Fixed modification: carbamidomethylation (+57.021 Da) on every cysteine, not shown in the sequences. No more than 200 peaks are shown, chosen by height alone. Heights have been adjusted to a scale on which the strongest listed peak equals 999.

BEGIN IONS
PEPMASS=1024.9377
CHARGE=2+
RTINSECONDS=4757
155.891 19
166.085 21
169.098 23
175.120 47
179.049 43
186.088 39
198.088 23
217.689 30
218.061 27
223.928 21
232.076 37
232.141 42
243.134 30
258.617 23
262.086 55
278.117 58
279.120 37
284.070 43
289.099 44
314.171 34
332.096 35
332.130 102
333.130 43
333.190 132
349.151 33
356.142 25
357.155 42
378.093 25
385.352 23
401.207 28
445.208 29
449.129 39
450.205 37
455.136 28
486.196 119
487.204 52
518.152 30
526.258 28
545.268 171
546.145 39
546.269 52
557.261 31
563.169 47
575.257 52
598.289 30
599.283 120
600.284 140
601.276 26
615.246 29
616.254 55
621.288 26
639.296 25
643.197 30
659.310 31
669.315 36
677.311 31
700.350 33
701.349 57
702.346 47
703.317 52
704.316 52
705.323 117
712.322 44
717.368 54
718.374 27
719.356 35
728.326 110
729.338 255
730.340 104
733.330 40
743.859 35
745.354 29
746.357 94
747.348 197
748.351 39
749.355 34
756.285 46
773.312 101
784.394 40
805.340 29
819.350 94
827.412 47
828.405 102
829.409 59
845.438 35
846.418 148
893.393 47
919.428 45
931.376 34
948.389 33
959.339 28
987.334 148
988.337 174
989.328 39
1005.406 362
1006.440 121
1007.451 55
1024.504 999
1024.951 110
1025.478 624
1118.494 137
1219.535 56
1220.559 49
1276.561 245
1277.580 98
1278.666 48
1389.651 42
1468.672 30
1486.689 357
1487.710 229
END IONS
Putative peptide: ACGCNPLGTIGECNPDTGR (secure)
Modifications: only the fixed ones; Molecular formula: C79H129N27O31S3; Calculated mass: 2047.8510 Da; Precursor mass error: +4.8 ppm; Matched intensity: 27%; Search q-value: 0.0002; Organism: Nematostella vectensis; Order not fixed by the main ion series: A1-C2, P15-D16
Annotation: 175.120 is y1; 232.076 is b2; 232.141 is y2; 289.099 is b3; 333.190 is y3; 378.093 is internal-CGC; 401.207 is internal-TIGE; 449.129 is b4; 545.268 is y5; 546.145 is b5-NH3; 546.269 is y5 M+1; 563.169 is b5; 601.276 is y11-H2O++; 643.197 is b6-NH3; 659.310 is y6; 743.859 is y14++; 756.285 is b7-NH3; 773.312 is b7; 819.350 is y7; 931.376 is b9; 948.389 is y8; 1005.406 is y9; 1118.494 is y10; 1219.535 is y11; 1276.561 is y12; 1389.651 is y13; 1468.672 is y14-H2O; 1486.689 is y14

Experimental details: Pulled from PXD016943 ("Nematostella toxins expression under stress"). Material from Nematostella vectensis was analysed. Sample details: material: whole polyps (3 females pooled); strain: North Carolina population; treatment: control (20 °C, normal conditions). The digesting enzyme was trypsin. MS/MS on Q Exactive, fragmentation by HCD.